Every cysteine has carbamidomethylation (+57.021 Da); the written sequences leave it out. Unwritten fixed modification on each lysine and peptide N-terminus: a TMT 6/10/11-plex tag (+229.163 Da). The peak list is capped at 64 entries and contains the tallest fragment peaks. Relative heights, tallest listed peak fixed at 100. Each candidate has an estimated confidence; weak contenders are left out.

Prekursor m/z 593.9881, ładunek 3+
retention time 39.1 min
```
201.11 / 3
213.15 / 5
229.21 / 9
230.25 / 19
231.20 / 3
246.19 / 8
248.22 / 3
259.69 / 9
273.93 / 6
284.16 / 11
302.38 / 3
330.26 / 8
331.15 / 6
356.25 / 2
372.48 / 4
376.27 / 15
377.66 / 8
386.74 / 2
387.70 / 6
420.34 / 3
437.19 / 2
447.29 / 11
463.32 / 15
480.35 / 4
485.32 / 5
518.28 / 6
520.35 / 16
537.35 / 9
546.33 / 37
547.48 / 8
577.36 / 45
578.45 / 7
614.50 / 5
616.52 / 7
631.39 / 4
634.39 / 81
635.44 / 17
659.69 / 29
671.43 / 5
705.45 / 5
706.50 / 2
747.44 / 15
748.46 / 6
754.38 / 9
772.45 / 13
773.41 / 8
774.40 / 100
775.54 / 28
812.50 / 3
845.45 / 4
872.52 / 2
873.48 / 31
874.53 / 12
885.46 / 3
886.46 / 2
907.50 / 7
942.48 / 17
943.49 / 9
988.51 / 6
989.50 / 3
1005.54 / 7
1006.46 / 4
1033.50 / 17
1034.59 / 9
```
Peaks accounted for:
mz,ion
376.27,y1 +K
463.32,y2 +S
520.35,y3 +G
577.36,y4 +G
634.39,y5 +G
907.50,y7 +CL
447.29,b2 +GC
546.33,b3 +V
330.26,b4(2+) +L
774.40,b5 +D
873.48,b6 +V
1033.50,b7 +C
659.69,b11(2+)
988.51,y8-H2O
518.28,a3
747.44,y6 or y12(2+)
547.48,b3 isotope
578.45,y4 isotope
635.44,y5 isotope
775.54,b5 isotope
874.53,b6 isotope
1034.59,b7 isotope
Proposed peptide: GCVLDVCLGGGSK
Probability correct: 0.99
Also possible: none found
PTMs: only the fixed ones; Calculated monoisotopic mass: 1778.9425 Da; Precursor mass error: -0.0 ppm; Backbone bonds with an ion: 11 of 12; Measured neutral mass: 1778.942 Da; Order not fixed by the main ion series: G1-C2

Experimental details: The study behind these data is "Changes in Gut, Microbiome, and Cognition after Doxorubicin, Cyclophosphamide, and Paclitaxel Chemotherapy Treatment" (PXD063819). This sample is of Mus musculus origin. Enzyme: trypsin. MS instrument: Orbitrap Eclipse. MS2 resolution: low (0.5 m/z tolerance).